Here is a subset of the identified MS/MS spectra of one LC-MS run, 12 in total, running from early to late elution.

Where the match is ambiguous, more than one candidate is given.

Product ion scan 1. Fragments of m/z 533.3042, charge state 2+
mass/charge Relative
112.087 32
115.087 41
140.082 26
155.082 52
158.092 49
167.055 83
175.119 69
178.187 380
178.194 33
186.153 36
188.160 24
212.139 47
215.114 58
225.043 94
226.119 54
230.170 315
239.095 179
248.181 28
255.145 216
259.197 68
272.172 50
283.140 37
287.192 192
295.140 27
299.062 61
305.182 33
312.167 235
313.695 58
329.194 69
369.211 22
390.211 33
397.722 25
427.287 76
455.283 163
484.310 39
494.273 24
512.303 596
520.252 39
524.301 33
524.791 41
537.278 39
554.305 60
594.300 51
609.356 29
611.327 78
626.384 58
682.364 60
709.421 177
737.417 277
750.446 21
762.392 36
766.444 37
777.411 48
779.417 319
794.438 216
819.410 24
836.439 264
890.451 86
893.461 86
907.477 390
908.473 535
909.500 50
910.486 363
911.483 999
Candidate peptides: {"(tmt)-GPAGPQGPR": "very high"}
Assigned peaks: 112.087 [imm R-NH3] | 158.092 [y1-NH3] | 175.119 [y1] | 226.119 [PAG internal] | 230.170 [whole tag] | 255.145 [y2-NH3] | 259.197 [a1] | 272.172 [y2] | 283.140 [GPQ internal] | 287.192 [b1] | 312.167 [y3-NH3] | 329.194 [y3] | 390.211 [y8²⁺] | 427.287 [a3] | 455.283 [b3] | 484.310 [a4] | 512.303 [b4] | 524.301 [prec-H2O²⁺] | 524.791 [prec-NH3²⁺] | 537.278 [y5-NH3] | 554.305 [y5] | 594.300 [y6-NH3] | 609.356 [b5] | 611.327 [y6] | 682.364 [y7] | 709.421 [a6] | 737.417 [b6] | 762.392 [y8-NH3] | 766.444 [a7] | 777.411 [b7-NH3] | 779.417 [y8] | 794.438 [b7]

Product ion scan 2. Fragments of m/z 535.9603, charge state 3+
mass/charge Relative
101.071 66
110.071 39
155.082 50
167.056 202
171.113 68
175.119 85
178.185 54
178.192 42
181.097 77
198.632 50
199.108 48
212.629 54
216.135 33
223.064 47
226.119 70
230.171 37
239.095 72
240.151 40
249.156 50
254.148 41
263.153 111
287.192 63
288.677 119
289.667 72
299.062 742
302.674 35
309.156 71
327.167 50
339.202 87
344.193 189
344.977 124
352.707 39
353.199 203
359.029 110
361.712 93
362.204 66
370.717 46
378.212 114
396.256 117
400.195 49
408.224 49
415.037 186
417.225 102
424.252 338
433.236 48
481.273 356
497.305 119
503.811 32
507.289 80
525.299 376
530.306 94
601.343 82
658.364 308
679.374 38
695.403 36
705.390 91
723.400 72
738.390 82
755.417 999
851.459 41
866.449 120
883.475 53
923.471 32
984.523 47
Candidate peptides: {"(tmt)-GHTPTQPGALNQR": "very high"}
Assigned peaks: 101.071 [imm Q] | 110.071 [imm H] | 155.082 [PG internal] | 171.113 [TP-CO internal] | 175.119 [y1] | 181.097 [TP-H2O internal] | 199.108 [TP internal] | 212.629 [b2²⁺] | 226.119 [QP internal] | 230.171 [whole tag] | 254.148 [b3-H2O²⁺] | 263.153 [b3²⁺] | 287.192 [b1] | 302.674 [b4-H2O²⁺] | 309.156 [PTQ-H2O internal] | 327.167 [PTQ internal] | 339.202 [PGAL internal] | 353.199 [b5-H2O²⁺] | 362.204 [b5²⁺] | 378.212 [y7²⁺] | 396.256 [a2] | 400.195 [y3-NH3] | 417.225 [y3] | 424.252 [b2] | 497.305 [a3] | 507.289 [b3-H2O] | 525.299 [b3] | 530.306 [y4] | 601.343 [y5] | 658.364 [y6] | 695.403 [a5] | 705.390 [b5-H2O] | 723.400 [b5] | 738.390 [y7-NH3] | 755.417 [y7] | 851.459 [b6] | 866.449 [y8-NH3] | 883.475 [y8] | 984.523 [y9]

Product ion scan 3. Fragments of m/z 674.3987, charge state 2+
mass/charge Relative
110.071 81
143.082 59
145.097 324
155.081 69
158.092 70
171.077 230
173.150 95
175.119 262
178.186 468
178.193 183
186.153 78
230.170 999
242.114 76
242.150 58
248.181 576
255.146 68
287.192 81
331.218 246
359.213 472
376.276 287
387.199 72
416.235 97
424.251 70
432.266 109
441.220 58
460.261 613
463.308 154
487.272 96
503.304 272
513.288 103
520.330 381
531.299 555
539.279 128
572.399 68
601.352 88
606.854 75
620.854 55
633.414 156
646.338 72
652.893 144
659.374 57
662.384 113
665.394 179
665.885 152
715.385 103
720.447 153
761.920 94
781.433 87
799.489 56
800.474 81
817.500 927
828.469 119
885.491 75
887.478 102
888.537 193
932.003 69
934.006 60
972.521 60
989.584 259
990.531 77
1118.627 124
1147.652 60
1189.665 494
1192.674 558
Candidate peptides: {"(tmt)-ETAPSLGSK(tmt)": "very high"}
Assigned peaks: 230.170 [whole tag] | 331.218 [a1] | 359.213 [b1] | 376.276 [y1] | 432.266 [a2] | 460.261 [b2] | 463.308 [y2] | 503.304 [a3] | 513.288 [b3-H2O] | 520.330 [y3] | 531.299 [b3] | 633.414 [y4] | 665.394 [prec-H2O²⁺] | 665.885 [prec-NH3²⁺] | 715.385 [b5] | 720.447 [y5] | 799.489 [y6-H2O] | 800.474 [y6-NH3] | 817.500 [y6] | 828.469 [b6] | 885.491 [b7] | 888.537 [y7] | 972.521 [b8] | 989.584 [y8]

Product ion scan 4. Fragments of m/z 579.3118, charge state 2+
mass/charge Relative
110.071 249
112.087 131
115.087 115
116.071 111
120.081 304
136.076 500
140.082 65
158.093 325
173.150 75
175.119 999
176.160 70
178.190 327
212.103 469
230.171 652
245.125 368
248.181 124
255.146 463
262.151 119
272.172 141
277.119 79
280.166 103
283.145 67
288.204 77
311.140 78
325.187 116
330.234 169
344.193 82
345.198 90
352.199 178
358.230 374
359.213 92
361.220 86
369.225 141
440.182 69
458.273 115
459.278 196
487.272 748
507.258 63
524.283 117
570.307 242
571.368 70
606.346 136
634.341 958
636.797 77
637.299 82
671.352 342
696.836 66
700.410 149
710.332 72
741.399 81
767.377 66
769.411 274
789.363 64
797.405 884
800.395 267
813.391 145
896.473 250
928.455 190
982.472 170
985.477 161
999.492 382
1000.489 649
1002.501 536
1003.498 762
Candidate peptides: {"(tmt)-QEFYVSR": "very high"}
Assigned peaks: 112.087 [imm R-NH3] | 120.081 [imm F] | 136.076 [imm Y] | 158.093 [y1-NH3] | 175.119 [y1] | 230.171 [whole tag] | 245.125 [y2-NH3] | 262.151 [y2] | 277.119 [EF internal] | 283.145 [FY-CO internal] | 311.140 [FY internal] | 330.234 [a1] | 344.193 [y3-NH3] | 358.230 [b1] | 361.220 [y3] | 440.182 [EFY internal] | 459.278 [a2] | 487.272 [b2] | 507.258 [y4-NH3] | 524.283 [y4] | 570.307 [prec-H2O²⁺] | 606.346 [a3] | 634.341 [b3] | 671.352 [y5] | 769.411 [a4] | 797.405 [b4] | 800.395 [y6] | 896.473 [b5]

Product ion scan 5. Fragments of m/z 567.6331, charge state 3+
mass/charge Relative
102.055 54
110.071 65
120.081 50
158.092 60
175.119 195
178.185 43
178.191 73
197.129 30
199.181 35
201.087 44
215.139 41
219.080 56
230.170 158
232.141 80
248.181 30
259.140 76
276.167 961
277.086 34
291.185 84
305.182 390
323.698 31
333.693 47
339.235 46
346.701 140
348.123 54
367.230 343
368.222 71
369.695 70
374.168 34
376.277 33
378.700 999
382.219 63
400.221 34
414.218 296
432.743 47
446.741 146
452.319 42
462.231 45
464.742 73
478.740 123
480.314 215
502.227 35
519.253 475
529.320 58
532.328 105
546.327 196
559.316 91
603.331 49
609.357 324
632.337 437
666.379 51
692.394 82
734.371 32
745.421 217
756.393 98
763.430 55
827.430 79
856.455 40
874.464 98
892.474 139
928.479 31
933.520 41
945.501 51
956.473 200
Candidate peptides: {"(tmt)-HLEM(ox)AEILGADTR": "very high"}
Assigned peaks: 102.055 [imm E] | 110.071 [imm H] | 158.092 [y1-NH3] | 175.119 [y1] | 201.087 [AE internal] | 219.080 [M(ox)A internal] | 230.170 [whole tag] | 259.140 [y2-NH3] | 276.167 [y2] | 277.086 [EM(ox) internal] | 305.182 [b3²⁺] | 339.235 [a1] | 348.123 [EM(ox)A internal] | 367.230 [b1] | 369.695 [b4-H2O²⁺] | 374.168 [y3-NH3] | 378.700 [b4²⁺] | 414.218 [b5²⁺] | 452.319 [a2] | 462.231 [y4] | 464.742 [y9-NH3²⁺] | 478.740 [b6²⁺] | 480.314 [b2] | 502.227 [y5-NH3] | 519.253 [y5] | 609.357 [b3] | 632.337 [y6] | 692.394 [b4-CH4SO] | 745.421 [y7] | 756.393 [b4] | 763.430 [b5-CH4SO] | 827.430 [b5] | 856.455 [y8-H2O] | 874.464 [y8] | 892.474 [b6-CH4SO] | 928.479 [y9-NH3] | 945.501 [y9] | 956.473 [b6]

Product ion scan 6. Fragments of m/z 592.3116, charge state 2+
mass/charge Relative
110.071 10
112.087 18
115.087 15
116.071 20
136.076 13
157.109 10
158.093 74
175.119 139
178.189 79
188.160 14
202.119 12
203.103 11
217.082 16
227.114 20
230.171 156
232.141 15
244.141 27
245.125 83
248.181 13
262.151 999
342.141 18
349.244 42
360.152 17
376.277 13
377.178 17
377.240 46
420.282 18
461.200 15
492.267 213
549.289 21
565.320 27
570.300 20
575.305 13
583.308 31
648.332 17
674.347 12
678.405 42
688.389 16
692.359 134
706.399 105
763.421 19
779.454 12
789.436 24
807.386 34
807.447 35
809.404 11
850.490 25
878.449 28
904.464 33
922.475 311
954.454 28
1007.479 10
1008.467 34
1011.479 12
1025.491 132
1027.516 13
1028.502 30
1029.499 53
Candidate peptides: {"(tmt)-FDTLTDSR": "very high"}
Assigned peaks: 112.087 [imm R-NH3] | 157.109 [y1-H2O] | 158.093 [y1-NH3] | 175.119 [y1] | 217.082 [DT internal] | 230.171 [whole tag] | 244.141 [y2-H2O] | 245.125 [y2-NH3] | 262.151 [y2] | 349.244 [a1] | 360.152 [y3-NH3] | 377.178 [y3] | 377.240 [b1] | 461.200 [y4-NH3] | 492.267 [b2] | 565.320 [a3] | 575.305 [b3-H2O] | 583.308 [prec-H2O²⁺] | 674.347 [y6-H2O] | 678.405 [a4] | 688.389 [b4-H2O] | 692.359 [y6] | 706.399 [b4] | 779.454 [a5] | 789.436 [b5-H2O] | 807.386 [y7] | 807.447 [b5] | 904.464 [b6-H2O] | 922.475 [b6]

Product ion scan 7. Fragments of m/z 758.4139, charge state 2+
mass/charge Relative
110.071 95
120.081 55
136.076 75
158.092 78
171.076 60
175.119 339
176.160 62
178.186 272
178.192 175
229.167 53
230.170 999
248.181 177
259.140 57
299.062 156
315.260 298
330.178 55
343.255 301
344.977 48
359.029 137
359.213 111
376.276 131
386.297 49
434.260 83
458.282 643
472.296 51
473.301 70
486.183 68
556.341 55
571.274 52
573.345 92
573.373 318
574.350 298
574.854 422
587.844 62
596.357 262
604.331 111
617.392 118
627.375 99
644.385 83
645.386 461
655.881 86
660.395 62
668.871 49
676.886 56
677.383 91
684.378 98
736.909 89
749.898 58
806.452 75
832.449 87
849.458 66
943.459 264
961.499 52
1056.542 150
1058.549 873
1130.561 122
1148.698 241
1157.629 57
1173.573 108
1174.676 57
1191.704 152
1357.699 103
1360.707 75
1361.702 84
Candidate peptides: {"(tmt)-IDPESGDLIATR": "very high"}
Assigned peaks: 158.092 [y1-NH3] | 175.119 [y1] | 230.170 [whole tag] | 259.140 [y2-NH3] | 315.260 [a1] | 330.178 [y3-NH3] | 343.255 [b1] | 458.282 [b2] | 486.183 [PESGD internal] | 556.341 [y5-NH3] | 573.373 [y5] | 684.378 [b4] | 749.898 [prec-NH3²⁺] | 832.449 [y8] | 943.459 [b7] | 961.499 [y9] | 1056.542 [b8] | 1058.549 [y10] | 1173.573 [y11]

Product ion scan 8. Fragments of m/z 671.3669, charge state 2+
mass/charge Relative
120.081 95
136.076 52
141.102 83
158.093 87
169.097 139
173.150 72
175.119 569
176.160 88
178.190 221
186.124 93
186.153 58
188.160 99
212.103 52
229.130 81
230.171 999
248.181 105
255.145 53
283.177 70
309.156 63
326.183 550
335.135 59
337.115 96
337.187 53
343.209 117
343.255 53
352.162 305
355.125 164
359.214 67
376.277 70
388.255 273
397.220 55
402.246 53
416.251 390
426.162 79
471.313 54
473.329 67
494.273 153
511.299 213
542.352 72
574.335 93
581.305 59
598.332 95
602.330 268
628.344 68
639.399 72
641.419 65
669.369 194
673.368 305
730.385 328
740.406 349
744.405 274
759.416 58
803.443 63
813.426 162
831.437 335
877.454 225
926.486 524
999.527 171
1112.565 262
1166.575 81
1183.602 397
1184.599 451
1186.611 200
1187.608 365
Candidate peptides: {"(tmt)-WWAASPAPAR": "very high"}
Assigned peaks: 141.102 [PA-CO internal] | 158.093 [y1-NH3] | 169.097 [PA internal] | 175.119 [y1] | 229.130 [y2-NH3] | 230.171 [whole tag] | 326.183 [y3-NH3] | 337.187 [PAPA internal] | 343.209 [y3] | 388.255 [a1] | 397.220 [y4-NH3] | 416.251 [b1] | 494.273 [y5-NH3] | 511.299 [y5] | 574.335 [a2] | 581.305 [y6-NH3] | 598.332 [y6] | 602.330 [b2] | 669.369 [y7] | 673.368 [b3] | 740.406 [y8] | 744.405 [b4] | 803.443 [a5] | 813.426 [b5-H2O] | 831.437 [b5] | 926.486 [y9] | 999.527 [b7]

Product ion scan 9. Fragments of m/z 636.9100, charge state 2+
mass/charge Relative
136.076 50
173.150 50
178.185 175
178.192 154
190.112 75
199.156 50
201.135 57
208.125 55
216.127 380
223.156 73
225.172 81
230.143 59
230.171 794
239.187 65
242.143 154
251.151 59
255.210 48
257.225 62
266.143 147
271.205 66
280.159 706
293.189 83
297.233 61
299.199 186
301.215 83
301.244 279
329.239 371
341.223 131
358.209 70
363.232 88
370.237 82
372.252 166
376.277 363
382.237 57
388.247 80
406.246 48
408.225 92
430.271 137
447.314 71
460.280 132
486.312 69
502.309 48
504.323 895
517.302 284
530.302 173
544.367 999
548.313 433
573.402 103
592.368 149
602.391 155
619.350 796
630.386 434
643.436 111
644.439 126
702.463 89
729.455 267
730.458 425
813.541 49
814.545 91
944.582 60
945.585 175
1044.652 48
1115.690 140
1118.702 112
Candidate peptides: {"(tmt)-VMGLVPAK(tmt)": "very high"}
Assigned peaks: 230.171 [whole tag] | 301.244 [a1] | 329.239 [b1] | 376.277 [y1] | 447.314 [y2] | 460.280 [b2] | 517.302 [b3] | 544.367 [y3] | 602.391 [a4] | 630.386 [b4] | 643.436 [y4] | 729.455 [b5] | 813.541 [y6] | 944.582 [y7]

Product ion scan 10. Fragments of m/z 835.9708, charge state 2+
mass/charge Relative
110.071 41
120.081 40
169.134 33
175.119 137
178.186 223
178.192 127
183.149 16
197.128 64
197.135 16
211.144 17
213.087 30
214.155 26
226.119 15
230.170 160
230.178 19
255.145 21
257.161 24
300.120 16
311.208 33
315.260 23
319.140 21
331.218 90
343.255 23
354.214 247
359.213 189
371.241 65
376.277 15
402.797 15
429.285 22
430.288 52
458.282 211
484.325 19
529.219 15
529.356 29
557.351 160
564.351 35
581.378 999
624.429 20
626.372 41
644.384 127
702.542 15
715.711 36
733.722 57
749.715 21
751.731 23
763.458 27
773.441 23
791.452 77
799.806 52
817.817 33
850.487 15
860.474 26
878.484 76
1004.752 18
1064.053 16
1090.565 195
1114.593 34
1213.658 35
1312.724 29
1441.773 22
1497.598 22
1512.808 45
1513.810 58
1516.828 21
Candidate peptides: {"(tmt)-EVVSFSPDPLPVR": "very high"}
Assigned peaks: 120.081 [imm F] | 169.134 [PV-CO internal] | 175.119 [y1] | 183.149 [PL-CO internal] | 197.128 [PV internal] | 211.144 [PL internal] | 213.087 [PD internal] | 230.170 [whole tag] | 257.161 [y2-NH3] | 300.120 [SPD internal] | 331.218 [a1] | 354.214 [y3-NH3] | 359.213 [b1] | 371.241 [y3] | 430.288 [a2] | 458.282 [b2] | 484.325 [y4] | 529.356 [a3] | 557.351 [b3] | 564.351 [y5-NH3] | 581.378 [y5] | 626.372 [b4-H2O] | 644.384 [b4] | 763.458 [a5] | 773.441 [b5-H2O] | 791.452 [b5] | 850.487 [a6] | 860.474 [b6-H2O] | 878.484 [b6] | 1090.565 [b8] | 1114.593 [y10] | 1213.658 [y11] | 1312.724 [y12]

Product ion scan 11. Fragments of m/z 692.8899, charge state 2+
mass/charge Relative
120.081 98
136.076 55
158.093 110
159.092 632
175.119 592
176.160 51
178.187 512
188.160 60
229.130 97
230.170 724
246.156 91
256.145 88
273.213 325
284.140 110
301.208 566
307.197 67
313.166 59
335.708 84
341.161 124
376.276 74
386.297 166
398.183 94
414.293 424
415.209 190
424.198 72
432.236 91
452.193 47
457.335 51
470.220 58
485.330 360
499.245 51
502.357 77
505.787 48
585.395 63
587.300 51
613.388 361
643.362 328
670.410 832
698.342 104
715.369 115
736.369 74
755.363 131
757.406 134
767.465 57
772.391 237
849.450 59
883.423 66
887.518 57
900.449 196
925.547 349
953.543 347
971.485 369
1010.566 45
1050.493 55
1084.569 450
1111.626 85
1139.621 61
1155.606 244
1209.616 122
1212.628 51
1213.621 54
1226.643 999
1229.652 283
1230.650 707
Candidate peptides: {"(tmt)-ALAQGPWWAR": "very high"}
Assigned peaks: 158.093 [y1-NH3] | 159.092 [imm W] | 175.119 [y1] | 229.130 [y2-NH3] | 230.170 [whole tag] | 246.156 [y2] | 256.145 [PW-CO internal] | 273.213 [a1] | 284.140 [PW internal] | 301.208 [b1] | 341.161 [GPW internal] | 386.297 [a2] | 414.293 [b2] | 415.209 [y3-NH3] | 432.236 [y3] | 457.335 [a3] | 470.220 [PWW internal] | 485.330 [b3] | 585.395 [a4] | 613.388 [b4] | 670.410 [b5] | 698.342 [y5-NH3] | 715.369 [y5] | 755.363 [y6-NH3] | 767.465 [b6] | 772.391 [y6] | 883.423 [y7-NH3] | 900.449 [y7] | 925.547 [a7] | 953.543 [b7] | 971.485 [y8] | 1084.569 [y9] | 1111.626 [a8] | 1139.621 [b8]

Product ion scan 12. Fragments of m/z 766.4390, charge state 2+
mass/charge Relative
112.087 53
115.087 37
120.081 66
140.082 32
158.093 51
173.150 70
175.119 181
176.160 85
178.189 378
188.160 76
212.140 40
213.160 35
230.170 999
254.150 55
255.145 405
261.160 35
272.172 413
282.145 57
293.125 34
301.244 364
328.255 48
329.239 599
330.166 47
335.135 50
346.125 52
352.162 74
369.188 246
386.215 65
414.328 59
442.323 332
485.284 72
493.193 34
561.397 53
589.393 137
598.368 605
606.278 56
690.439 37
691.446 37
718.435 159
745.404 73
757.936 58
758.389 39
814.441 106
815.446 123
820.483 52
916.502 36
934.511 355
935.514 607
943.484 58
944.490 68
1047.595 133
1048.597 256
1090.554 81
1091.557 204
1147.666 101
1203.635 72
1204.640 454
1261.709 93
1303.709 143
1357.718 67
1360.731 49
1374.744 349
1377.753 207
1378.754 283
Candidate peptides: {"(tmt)-VLFETDLVNPR": "very high"}
Assigned peaks: 112.087 [imm R-NH3] | 120.081 [imm F] | 158.093 [y1-NH3] | 175.119 [y1] | 213.160 [LV internal] | 230.170 [whole tag] | 255.145 [y2-NH3] | 261.160 [LF internal] | 272.172 [y2] | 301.244 [a1] | 329.239 [b1] | 330.166 [TDL internal] | 346.125 [ETD internal] | 369.188 [y3-NH3] | 386.215 [y3] | 414.328 [a2] | 442.323 [b2] | 485.284 [y4] | 493.193 [FETD internal] | 561.397 [a3] | 589.393 [b3] | 598.368 [y5] | 690.439 [a4] | 718.435 [b4] | 814.441 [y7] | 916.502 [b6-H2O] | 934.511 [b6] | 943.484 [y8] | 944.490 [y8 13C] | 1047.595 [b7] | 1090.554 [y9] | 1203.635 [y10]

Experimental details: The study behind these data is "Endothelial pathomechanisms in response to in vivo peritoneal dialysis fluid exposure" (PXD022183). The material is from Homo sapiens. The protease here was trypsin. Instrument used: Q Exactive. Fragmentation used: HCD.